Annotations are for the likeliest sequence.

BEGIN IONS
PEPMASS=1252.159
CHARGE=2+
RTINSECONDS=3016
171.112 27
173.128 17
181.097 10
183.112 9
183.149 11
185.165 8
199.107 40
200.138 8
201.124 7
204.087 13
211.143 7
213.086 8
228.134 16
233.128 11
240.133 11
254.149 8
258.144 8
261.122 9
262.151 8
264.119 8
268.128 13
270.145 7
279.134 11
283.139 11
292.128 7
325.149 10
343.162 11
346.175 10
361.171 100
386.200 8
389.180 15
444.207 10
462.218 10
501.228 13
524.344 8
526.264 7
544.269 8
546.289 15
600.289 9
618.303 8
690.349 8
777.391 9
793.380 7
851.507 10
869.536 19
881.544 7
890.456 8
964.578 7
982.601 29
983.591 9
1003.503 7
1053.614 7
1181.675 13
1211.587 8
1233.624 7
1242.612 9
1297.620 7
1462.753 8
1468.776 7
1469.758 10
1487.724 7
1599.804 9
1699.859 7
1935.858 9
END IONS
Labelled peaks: 264.119 (y3 +TSG), 361.171 (y4 +P), 462.218 (y5 +T), 618.303 (y7 +VG), 199.107 (b2 +TP), 346.175 (b3 +F), 546.289 (b5 +IS), 982.601 (b9), 1053.614 (b10 +A), 1181.675 (b11 +Q), 343.162 (y4-H2O), 444.207 (y5-H2O), 501.228 (y6-H2O), 600.289 (y7-H2O), 181.097 (b2-H2O), 851.507 (b8-H2O), 964.578 (b9-H2O), 1468.776 (b14-H2O), 1469.758 (b14-NH3), 171.112 (a2), 173.128 (IS-CO internal), 183.112 (IS-H2O internal), 183.149 (PL-CO internal), 200.138 (QV-CO internal), 201.124 (IS internal), 211.143 (PL internal), 228.134 (QV internal), 240.133 (SIG-H2O internal), 258.144 (SIG internal), 386.200 (GTQV internal)
Leading candidate: TPFISPLLIAQSMSIGTQVGTPTSG
How sure: strong
Other contenders: none
Modifications: none; Molecular formula: C111H183N27O36S; Theoretical neutral mass: 2502.3040 Da; Intensity explained: 60%; Cleavages seen: 10 of 24; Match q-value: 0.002; Precursor neutral mass: 2502.303 Da

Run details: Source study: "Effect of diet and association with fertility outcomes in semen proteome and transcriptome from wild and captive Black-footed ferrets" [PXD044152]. The sample comes from Mustela nigripes. Recorded for this sample: material: semen (pooled by diet group); method: C18 nanoLC 60 min, Orbitrap Exploris 480, data-dependent acquisition. Protein cleavage by trypsin.